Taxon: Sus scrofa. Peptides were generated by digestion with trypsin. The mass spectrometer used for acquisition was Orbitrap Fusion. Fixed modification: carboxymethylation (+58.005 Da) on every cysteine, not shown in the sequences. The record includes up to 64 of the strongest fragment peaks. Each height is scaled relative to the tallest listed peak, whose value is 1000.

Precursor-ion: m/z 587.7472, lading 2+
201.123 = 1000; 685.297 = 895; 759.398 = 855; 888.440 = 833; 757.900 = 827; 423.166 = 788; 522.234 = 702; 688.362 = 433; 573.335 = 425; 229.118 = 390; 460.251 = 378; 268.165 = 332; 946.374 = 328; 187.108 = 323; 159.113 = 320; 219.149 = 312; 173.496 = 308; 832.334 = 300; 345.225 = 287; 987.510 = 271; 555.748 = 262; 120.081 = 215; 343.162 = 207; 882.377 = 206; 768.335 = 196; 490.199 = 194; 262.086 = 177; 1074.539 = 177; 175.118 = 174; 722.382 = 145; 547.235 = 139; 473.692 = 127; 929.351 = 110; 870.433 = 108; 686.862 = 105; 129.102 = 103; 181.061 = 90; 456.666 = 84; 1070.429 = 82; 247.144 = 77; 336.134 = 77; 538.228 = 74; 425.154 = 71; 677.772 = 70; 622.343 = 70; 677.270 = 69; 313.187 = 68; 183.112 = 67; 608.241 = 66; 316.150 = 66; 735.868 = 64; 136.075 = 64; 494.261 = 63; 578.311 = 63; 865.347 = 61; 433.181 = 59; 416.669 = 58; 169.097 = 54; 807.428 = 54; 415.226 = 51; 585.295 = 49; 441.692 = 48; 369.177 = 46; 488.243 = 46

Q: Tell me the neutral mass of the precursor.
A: From (m/z − 1.00728) × 2 we get 1173.480 Da.

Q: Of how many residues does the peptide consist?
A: Its length is 9 residues.

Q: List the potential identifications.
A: DLNM[Oxidation]YVSCR (firm, 99%)

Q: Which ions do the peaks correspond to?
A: 136.075 is Y immonium, 175.118 is y1, 201.123 is a2, 229.118 is b2, 336.134 is y2, 343.162 is b3, 416.669 is y6++, 423.166 is y3, 441.692 is y7-CH4SO++, 473.692 is y7++, 490.199 is b4, 522.234 is y4, 555.748 is precursor-CH4SO++, 685.297 is y5, 768.335 is y6-CH4SO, 832.334 is y6, 882.377 is y7-CH4SO, 929.351 is y7-NH3, 946.374 is y7

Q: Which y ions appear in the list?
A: y1, y2, y3, y4, y5, y6 and y7.